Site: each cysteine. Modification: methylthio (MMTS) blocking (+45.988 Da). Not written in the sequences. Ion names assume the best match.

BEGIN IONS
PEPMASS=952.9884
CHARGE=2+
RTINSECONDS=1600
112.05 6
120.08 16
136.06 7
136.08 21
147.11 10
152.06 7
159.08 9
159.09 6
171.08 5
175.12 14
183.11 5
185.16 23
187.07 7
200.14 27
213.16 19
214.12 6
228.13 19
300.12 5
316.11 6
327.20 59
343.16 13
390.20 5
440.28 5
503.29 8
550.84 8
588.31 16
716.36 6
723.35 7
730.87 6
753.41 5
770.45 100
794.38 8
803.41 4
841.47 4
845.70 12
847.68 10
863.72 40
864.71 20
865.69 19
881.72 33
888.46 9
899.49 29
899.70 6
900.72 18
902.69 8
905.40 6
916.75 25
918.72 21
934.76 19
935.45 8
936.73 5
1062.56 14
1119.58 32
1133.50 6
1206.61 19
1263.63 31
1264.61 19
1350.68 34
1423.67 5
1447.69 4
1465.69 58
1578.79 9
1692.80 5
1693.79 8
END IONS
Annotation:
* 136.08 = imm. Y
* 175.12 = y(1)
* 185.16 = a(2)
* 200.14 = NI-CO internal
* 213.16 = b(2)
* 214.12 = VN internal
* 228.13 = NI internal
* 327.20 = b(3)
* 343.16 = NID internal
* 440.28 = b(4)
* 503.29 = y(4)
* 753.41 = y(7)-NH3
* 770.45 = y(7)
* 899.49 = y(8)
* 1062.56 = y(9)
* 1119.58 = y(10)
* 1206.61 = y(11)
* 1263.63 = y(12)
* 1350.68 = y(13)
* 1447.69 = y(14)-H2O
* 1465.69 = y(14)
* 1578.79 = y(15)
* 1692.80 = y(16)
* 1693.79 = y(16) 13C
Peptide matches:
1) LVNIDSGSGYEPGLTQVR (99%)
PTMs: none
Calculated mass: 1903.9640 Da
Precursor mass error: -0.9 ppm
Bonds covered: 12 of 17
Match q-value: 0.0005
Precursor neutral mass: 1903.962 Da

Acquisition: Protein digestion was performed with trypsin. Spectra were acquired by HCD fragmentation; the instrument was Orbitrap Exploris 480.